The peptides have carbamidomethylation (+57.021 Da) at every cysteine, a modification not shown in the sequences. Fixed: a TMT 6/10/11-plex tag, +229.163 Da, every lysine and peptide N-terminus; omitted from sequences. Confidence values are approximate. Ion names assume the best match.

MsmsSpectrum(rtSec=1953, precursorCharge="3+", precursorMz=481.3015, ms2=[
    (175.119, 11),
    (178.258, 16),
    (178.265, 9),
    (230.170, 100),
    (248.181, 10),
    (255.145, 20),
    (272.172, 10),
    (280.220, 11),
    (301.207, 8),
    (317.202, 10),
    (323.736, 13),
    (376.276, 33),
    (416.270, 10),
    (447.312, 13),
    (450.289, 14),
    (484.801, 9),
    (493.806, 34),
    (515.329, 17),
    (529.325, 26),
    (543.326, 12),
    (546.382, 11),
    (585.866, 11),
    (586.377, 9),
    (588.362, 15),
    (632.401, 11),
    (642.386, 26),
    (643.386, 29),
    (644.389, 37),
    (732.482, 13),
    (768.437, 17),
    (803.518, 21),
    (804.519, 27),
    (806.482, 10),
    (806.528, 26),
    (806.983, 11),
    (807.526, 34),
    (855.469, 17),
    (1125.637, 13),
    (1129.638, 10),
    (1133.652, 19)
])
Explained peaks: y1+ (175.119); y2+ (272.172); y5+ (543.326); y7+ (768.437); y8+ (855.469); b4++ (450.289); b5++ (493.806); b6++ (529.325); b7++ (585.866); y2-NH3+ (255.145); b5-H2O++ (484.801); intact tag (230.170)
Putative IDs:
- KSPQSALPR - very high, 99%
Formula: C58[13C]8H114N16[15N]2O17
Monoisotopic mass: 1440.8818 Da
Mass error: +0.6 ppm
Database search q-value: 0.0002
Observed mass: 1440.883 Da

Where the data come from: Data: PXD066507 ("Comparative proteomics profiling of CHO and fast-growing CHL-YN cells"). The specimen is from Cricetulus griseus. Recorded for this sample: tmt channels: CHO-K1-IgG cells, CHL-YN-IgG cells, lung tissue (triplicates); fraction: 12. The digestion used trypsin. Measured on Orbitrap Fusion Lumos (HCD).